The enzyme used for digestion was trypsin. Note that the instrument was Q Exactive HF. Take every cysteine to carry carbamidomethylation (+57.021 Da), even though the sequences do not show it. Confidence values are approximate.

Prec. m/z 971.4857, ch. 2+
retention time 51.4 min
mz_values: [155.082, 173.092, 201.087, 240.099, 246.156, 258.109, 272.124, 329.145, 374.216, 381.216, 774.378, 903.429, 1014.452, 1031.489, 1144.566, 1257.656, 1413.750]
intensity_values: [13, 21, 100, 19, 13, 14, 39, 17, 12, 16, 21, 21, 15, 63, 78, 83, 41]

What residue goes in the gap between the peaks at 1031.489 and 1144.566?
That is a gap of 113.077, so it matches leucine or isoleucine (L/I) (residue mass 113.084).

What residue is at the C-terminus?
R, arginine.

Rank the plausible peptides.
AEAEQGVLLQEANNTQAR
P(correct): 99%

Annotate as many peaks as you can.
b2 at 201.087; y11 at 1257.656; y10 at 1144.566; y9 at 1031.489; y13 at 1413.750; b3 at 272.124; y7 at 774.378; a2 at 173.092; y8 at 903.429; int EQ-H2O at 240.099; int AEQ at 329.145; y9-NH3 at 1014.452; int EQ at 258.109; y2 at 246.156; y3 at 374.216